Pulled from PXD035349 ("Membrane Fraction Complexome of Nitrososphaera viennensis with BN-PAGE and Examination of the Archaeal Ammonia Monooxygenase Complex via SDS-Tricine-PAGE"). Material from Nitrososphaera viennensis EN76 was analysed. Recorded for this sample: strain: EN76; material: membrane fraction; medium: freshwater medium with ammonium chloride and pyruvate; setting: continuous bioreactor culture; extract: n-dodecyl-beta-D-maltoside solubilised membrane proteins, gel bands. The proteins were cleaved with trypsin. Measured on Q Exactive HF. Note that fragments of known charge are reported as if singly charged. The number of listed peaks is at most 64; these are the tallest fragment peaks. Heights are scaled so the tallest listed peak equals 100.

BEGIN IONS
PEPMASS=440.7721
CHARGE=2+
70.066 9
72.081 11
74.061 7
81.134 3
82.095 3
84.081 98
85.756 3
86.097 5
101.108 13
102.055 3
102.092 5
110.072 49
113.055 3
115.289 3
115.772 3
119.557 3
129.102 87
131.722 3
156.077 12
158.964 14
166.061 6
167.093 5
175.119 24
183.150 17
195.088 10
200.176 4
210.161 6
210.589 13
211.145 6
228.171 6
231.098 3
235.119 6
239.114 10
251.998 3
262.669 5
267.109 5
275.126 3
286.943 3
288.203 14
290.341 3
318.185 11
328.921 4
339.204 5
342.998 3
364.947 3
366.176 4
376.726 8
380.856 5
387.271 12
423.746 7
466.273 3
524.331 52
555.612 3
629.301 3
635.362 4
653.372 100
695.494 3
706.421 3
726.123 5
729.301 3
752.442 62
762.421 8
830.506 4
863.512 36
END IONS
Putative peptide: KVEHVIR
Confidence in the match: 99%
PTMs: none; Formula: C39H69N13O10; Monoisotopic mass: 879.5290 Da; Precursor mass error: +0.7 ppm; Bonds covered: 6 of 6; Organism: Nitrososphaera viennensis; Measured neutral mass: 879.530 Da; Order not shown by the fragments: none
Fragment matches: imm(V) 72.08, imm(K-NH3) 84.08, imm(L/I) 86.10, a1 101.11, imm(E) 102.06, imm(H) 110.07, y1 175.12, a2 200.18, b2-H2O 210.16, b2-NH3 211.15, b2 228.17, EH-CO internal 239.11, y4++ 262.67, EH internal 267.11, y2 288.20, y5-H2O++ 318.19, b3-H2O 339.20, VEH internal 366.18, y6++ 376.73, y3 387.27, y4 524.33, y5-H2O 635.36, y5 653.37, b6 706.42, y6 752.44